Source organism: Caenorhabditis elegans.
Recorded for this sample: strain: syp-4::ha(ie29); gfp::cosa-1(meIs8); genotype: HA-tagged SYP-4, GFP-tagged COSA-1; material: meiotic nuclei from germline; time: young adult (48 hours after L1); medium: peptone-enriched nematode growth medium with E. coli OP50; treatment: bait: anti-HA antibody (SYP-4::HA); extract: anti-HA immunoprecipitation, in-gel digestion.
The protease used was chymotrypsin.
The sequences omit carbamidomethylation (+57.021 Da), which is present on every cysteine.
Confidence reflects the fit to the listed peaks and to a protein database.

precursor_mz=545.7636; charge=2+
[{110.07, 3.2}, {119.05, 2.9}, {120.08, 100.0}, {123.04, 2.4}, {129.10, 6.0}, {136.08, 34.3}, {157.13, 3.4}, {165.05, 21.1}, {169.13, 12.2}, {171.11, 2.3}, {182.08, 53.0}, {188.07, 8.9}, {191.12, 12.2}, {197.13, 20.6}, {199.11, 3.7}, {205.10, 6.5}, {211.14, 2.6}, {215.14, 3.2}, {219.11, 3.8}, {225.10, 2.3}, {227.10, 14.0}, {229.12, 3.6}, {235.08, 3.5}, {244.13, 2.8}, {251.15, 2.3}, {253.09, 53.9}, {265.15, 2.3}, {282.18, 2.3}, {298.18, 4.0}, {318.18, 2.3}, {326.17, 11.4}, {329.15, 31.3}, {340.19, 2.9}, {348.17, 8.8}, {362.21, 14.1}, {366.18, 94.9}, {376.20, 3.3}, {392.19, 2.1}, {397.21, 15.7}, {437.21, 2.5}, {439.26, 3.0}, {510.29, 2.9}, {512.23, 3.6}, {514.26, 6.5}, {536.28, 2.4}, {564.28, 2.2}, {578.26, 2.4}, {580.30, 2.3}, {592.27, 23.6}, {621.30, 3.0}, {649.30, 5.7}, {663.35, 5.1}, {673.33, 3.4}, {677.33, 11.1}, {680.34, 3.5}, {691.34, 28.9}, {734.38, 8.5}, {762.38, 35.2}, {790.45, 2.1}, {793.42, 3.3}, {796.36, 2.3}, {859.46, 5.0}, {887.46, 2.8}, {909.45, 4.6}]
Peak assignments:
- Imm-H, 110.07
- Imm-F, 120.08
- Imm-Y, 136.08
- int. VA, 171.11
- y1, 182.08
- int. AF-28, 191.12
- int. PE-28, 199.11
- int. LP, 211.14
- int. AF, 219.11
- a2, 225.10
- int. PE, 227.10
- int. EV, 229.12
- b2-18, 235.08
- int. HL, 251.15
- b2, 253.09
- int. VAF, 318.18
- int. PEV, 326.17
- y2, 329.15
- int. LPE, 340.19
- b3-18, 348.17
- b3, 366.18
- int. PEVA, 397.21
- int. LPEV, 439.26
- a5, 564.28
- b5, 592.27
- a6, 663.35
- b6-18, 673.33
- b6, 691.34
- a7, 734.38
- b7, 762.38
- b8, 909.45
Proposed peptide: DHLPEVAFY
ID confidence: 99%
Also possible: -
Modifications: none
Molecular formula: C52H71N11O15
Calculated monoisotopic mass: 1089.5131 Da
Matched intensity: 76%
Backbone bonds with an ion: 6 of 8
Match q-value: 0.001
From protein: ATP synthase subunit beta, mitochondrial (atp-2, P46561)
Protein's organism: Caenorhabditis elegans
Precursor neutral mass: 1089.513 Da
Residues the ladder does not order: D1-H2, P4-E5